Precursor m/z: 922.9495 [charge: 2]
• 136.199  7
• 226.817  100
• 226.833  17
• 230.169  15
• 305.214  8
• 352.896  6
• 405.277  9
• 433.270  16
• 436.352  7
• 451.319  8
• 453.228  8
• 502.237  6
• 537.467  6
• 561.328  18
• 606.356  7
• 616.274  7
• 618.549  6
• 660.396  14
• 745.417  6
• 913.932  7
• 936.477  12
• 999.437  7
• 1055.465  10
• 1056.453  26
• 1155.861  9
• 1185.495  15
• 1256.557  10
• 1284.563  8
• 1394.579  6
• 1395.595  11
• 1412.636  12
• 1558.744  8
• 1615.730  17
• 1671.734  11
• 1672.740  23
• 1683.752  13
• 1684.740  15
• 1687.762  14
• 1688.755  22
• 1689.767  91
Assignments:
  453.228 y3 +MFR
  999.437 y9
  1056.453 y10 +G
  1185.495 y11 +E
  1284.563 y12 +V
  433.270 b1 +[+304.2071]-Q
  561.328 b2 +Q
  660.396 b3 +V
  1395.595 y13-17
  405.277 a1
  913.932 p-18^2+
  305.214 whole tag
ID: [+304.2071]-QQVEGASAMGQ[+0.9840]MFR
How sure: 80%
Measured neutral mass: 1843.884 Da

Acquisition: The enzyme used for digestion was trypsin. Instrument for these spectra: Orbitrap Fusion Lumos.